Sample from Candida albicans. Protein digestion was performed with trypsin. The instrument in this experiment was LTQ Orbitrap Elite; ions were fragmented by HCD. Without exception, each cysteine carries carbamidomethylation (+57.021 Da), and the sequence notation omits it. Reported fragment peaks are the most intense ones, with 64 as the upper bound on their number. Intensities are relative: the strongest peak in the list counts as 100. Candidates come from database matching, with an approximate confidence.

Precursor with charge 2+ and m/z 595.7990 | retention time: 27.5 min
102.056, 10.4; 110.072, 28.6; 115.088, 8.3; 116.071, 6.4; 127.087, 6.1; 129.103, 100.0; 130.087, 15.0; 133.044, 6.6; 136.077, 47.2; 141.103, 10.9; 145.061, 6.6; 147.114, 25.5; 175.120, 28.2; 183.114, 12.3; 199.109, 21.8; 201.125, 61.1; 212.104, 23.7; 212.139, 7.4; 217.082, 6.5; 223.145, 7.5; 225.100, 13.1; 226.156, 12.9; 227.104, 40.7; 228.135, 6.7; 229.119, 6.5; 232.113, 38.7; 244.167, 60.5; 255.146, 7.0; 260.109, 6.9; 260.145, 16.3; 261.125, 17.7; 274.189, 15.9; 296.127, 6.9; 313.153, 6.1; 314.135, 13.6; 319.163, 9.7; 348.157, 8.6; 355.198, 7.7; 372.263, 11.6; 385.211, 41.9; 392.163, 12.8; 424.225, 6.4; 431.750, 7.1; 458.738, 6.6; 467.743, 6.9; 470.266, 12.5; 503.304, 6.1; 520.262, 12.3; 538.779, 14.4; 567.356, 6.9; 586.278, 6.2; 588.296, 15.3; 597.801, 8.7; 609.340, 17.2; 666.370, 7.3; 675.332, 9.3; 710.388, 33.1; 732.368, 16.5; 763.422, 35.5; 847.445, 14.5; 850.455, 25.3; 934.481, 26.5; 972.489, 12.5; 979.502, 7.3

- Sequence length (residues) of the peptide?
  It has 11 residues.

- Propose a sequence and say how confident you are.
  GGPESPYMKPK (firm, 99%)

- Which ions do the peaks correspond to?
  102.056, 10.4 [imm(E)]; 110.072, 28.6 [?]; 115.088, 8.3 [?]; 116.071, 6.4 [?]; 127.087, 6.1 [?]; 129.103, 100.0 [y_1-H2O]; 130.087, 15.0 [y_1-NH3]; 133.044, 6.6 [?]; 136.077, 47.2 [imm(Y)]; 141.103, 10.9 [?]; 145.061, 6.6 [?]; 147.114, 25.5 [y_1]; 175.120, 28.2 [?]; 183.114, 12.3 [?]; 199.109, 21.8 [?]; 201.125, 61.1 [?]; 212.104, 23.7 [b_3]; 212.139, 7.4 [?]; 217.082, 6.5 [?]; 223.145, 7.5 [?]; 225.100, 13.1 [?]; 226.156, 12.9 [y_2-H2O]; 227.104, 40.7 [?]; 228.135, 6.7 [?]; 229.119, 6.5 [?]; 232.113, 38.7 [?]; 244.167, 60.5 [y_2]; 255.146, 7.0 [?]; 260.109, 6.9 [?]; 260.145, 16.3 [?]; 261.125, 17.7 [?]; 274.189, 15.9 [?]; 296.127, 6.9 [internal PES-H2O]; 313.153, 6.1 [?]; 314.135, 13.6 [internal PES]; 319.163, 9.7 [?]; 348.157, 8.6 [internal SPY]; 355.198, 7.7 [?]; 372.263, 11.6 [y_3]; 385.211, 41.9 [?]; 392.163, 12.8 [internal PYM]; 424.225, 6.4 [?]; 431.750, 7.1 [?]; 458.738, 6.6 [?]; 467.743, 6.9 [?]; 470.266, 12.5 [?]; 503.304, 6.1 [y_4]; 520.262, 12.3 [internal PYMK]; 538.779, 14.4 [y_9++]; 567.356, 6.9 [?]; 586.278, 6.2 [?]; 588.296, 15.3 [?]; 597.801, 8.7 [?]; 609.340, 17.2 [?]; 666.370, 7.3 [y_5]; 675.332, 9.3 [?]; 710.388, 33.1 [?]; 732.368, 16.5 [?]; 763.422, 35.5 [y_6]; 847.445, 14.5 [?]; 850.455, 25.3 [y_7]; 934.481, 26.5 [?]; 972.489, 12.5 [?]; 979.502, 7.3 [y_8]

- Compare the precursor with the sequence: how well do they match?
  Since the calculated m/z is 595.7973, the error works out to +2.8 ppm.